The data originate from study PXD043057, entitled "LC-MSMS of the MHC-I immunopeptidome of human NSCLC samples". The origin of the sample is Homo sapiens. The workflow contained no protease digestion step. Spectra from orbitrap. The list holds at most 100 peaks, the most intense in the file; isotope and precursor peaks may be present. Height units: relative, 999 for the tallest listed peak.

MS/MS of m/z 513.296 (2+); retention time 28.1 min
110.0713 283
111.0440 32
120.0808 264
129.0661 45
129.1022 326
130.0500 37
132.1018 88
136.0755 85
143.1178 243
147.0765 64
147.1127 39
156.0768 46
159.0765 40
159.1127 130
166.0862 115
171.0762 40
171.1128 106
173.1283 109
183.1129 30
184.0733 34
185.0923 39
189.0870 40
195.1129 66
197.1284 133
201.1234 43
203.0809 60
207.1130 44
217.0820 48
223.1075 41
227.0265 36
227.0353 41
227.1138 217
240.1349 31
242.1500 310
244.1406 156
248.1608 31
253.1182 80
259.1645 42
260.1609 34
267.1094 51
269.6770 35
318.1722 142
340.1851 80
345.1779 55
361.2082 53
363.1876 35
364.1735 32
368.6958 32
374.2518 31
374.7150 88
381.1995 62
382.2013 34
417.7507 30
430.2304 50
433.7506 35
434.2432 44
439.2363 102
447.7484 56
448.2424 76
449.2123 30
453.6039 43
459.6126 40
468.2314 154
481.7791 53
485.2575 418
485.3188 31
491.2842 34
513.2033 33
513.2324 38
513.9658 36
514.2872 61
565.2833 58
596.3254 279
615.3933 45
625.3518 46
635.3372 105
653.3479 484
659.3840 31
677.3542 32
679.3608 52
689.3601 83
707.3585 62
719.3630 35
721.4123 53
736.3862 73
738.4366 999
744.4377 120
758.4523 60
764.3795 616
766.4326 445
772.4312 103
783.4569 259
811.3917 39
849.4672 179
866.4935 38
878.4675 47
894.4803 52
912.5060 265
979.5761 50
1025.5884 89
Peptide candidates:
1. SRHSKGLQI | 99%
Mods: none | Elemental formula: C43H76N16O13 | Explained intensity: 40% | Cleavages seen: 7 of 8 | Precursor neutral mass: 1024.577 Da
Ions assigned:
- 738.4366: a7+
- 653.3479: b6+
- 766.4326: b7+
- 242.1500: y2-H2O+
- 110.0713: imm H
- 596.3254: b5+
- 227.1138: b2-NH3+
- 244.1406: b2+
- 468.2314: b4+
- 318.1722: b6-H2O++
- 635.3372: b6-H2O+
- 439.2363: b8-NH3++
- 1025.5884: p+
- 374.7150: b7-H2O++
- 132.1018: y1+
- 381.1995: b3+
- 447.7484: b8++
- 625.3518: a6+
- 363.1876: b3-H2O+
- 382.2013: b3+ iso1
- 260.1609: y2+
- 364.1735: b3-NH3+